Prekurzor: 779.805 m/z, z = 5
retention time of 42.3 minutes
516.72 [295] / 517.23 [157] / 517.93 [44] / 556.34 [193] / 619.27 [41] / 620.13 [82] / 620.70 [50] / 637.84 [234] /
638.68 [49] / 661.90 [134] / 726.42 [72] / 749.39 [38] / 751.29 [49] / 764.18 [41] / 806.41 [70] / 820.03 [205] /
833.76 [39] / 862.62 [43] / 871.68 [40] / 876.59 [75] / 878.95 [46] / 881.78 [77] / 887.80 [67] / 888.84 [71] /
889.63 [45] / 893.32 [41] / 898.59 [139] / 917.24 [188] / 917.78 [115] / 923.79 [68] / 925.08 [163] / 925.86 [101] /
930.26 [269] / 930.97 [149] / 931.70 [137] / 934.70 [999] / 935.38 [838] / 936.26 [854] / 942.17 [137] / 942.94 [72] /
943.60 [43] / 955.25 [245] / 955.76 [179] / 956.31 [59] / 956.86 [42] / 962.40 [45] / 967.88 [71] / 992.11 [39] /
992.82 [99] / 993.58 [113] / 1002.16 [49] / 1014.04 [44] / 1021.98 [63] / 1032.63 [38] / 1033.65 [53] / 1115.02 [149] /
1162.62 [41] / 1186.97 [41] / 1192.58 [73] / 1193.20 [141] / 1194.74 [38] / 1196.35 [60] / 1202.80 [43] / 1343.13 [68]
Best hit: (tmtpro)-AEDEGSTEEGGK(tmtpro)ADEDK(tmtpro)SDAEGK(tmtpro)PAR
Conf.: 99%
Other contenders: n/a
Modifications: a TMTpro tag on the N-terminus, a TMTpro tag on K12, a TMTpro tag on K17 and a TMTpro tag on K23; Chemical formula: C137[13C]28H268N36[15N]8O62; Bonds covered: 9 of 25; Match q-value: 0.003; Protein match: Transcription elongation factor A protein-like 5 (Tceal5, Q8CCT4); Location: 18-43; Species: Mus musculus; Stretches of unproven order: A1-D3, T7-E8, E9-A13, E15-D16, K17-D19, A20-R26
Annotated peaks:
y7++: 516.72
b3: 620.13
b4: 749.39
b5: 806.41
b6: 893.32
y18+++: 925.08
b13++: 935.38
y6-H2O: 943.60
b19+++: 955.25
b14++: 992.82
y7: 1032.63
b16++: 1115.02

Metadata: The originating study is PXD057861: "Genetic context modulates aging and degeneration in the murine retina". The analysed material came from Mus musculus. Experimental condition: material: retina; mixed conditions: nine mouse strains at 4, 12 and 18 months, both sexes, plus pooled carrier channel. The proteins had been digested by trypsin. Which instrument and fragmentation? Orbitrap Eclipse and CID. Low-resolution MS/MS; allow 0.5 m/z on fragment masses.